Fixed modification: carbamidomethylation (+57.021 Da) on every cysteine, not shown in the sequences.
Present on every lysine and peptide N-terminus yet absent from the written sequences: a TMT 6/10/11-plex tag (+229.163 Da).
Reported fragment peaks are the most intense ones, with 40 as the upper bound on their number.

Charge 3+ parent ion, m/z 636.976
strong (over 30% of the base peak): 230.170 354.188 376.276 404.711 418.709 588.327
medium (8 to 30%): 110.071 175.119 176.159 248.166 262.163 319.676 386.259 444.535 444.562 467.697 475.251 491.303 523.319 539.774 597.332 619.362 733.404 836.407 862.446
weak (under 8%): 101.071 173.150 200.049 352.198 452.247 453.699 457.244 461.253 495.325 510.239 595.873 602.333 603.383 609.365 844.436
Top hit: VGHDS[Phospho]ELENQDK
Certainty: 0.99
Other contenders: nothing close
Modified residues: phosphorylation on S5
Elemental formula: C71[13C]8H128N19[15N]2O31P
Matched intensity: 67%
Order not shown by the fragments: V1-G2, S5-E6
Assigned peaks: 101.071 = Imm-Q, 110.071 = Imm-H, 230.170 = tag ion, 262.163 = b3++, 319.676 = b4++, 354.188 = b5-H3PO4++, 376.276 = y1, 386.259 = b2, 418.709 = b6-H3PO4++, 467.697 = b6++, 475.251 = b7-H3PO4++, 491.303 = y2, 495.325 = a3, 523.319 = b3, 539.774 = b8-H3PO4++, 602.333 = y3-NH3, 619.362 = y3, 733.404 = y4, 836.407 = b6-H3PO4, 844.436 = y5-H2O, 862.446 = y5

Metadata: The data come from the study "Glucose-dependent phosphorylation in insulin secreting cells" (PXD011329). Derived from Rattus norvegicus. Recorded for this sample: strain: INS-1E; material: cell lysate; medium: Krebs-Ringer bicarbonate HEPES buffer; extract: TiO2 phosphopeptide-enriched; multiplexed conditions: high glucose 16.7 mM and low glucose 2.5 mM at 5, 30 and 60 min. Peptides were generated by digestion with trypsin. Mass spectrometer: LTQ Orbitrap Elite.